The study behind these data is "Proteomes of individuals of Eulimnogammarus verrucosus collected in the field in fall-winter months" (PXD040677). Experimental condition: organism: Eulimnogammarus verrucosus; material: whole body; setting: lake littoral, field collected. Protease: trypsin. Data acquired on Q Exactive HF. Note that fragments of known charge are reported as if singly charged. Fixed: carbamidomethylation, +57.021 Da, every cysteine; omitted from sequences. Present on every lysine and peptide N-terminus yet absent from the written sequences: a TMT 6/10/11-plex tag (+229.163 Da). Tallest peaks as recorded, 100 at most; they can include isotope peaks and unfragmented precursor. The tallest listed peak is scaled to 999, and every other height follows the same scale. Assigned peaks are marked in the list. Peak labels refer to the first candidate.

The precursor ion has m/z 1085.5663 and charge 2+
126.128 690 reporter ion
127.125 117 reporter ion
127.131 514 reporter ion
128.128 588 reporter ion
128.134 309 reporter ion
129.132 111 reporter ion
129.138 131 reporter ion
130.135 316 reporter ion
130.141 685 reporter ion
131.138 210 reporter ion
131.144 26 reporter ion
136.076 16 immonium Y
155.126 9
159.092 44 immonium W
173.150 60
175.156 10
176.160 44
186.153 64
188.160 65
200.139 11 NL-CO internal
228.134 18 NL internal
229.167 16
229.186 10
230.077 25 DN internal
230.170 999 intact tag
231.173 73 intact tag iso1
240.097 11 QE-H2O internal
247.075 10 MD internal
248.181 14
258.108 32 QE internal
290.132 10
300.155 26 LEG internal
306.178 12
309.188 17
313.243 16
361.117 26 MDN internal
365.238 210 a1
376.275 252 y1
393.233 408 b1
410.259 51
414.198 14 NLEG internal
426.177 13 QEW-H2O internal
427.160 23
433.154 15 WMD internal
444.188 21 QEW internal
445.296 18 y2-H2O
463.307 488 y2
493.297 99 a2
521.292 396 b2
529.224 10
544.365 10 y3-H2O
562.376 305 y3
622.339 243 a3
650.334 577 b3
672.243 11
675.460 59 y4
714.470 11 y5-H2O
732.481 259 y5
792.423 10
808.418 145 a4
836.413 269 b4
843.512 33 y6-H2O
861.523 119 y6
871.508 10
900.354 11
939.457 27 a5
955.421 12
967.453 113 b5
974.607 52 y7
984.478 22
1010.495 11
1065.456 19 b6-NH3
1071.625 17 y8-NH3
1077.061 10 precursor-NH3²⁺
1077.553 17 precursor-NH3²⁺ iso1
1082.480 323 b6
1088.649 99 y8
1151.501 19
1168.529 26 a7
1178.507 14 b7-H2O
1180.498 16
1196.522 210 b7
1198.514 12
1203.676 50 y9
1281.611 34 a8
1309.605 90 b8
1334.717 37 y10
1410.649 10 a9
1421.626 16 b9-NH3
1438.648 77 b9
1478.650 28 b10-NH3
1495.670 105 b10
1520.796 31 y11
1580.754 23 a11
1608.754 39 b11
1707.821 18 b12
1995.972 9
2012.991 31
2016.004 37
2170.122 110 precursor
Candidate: YQEWMDNLEGIVSK
Certainty: almost certain
Next best: none
Error: -0.1 ppm
Bonds covered: 13 of 13
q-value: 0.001
Precursor neutral mass: 2169.118 Da
Stretches of unproven order: none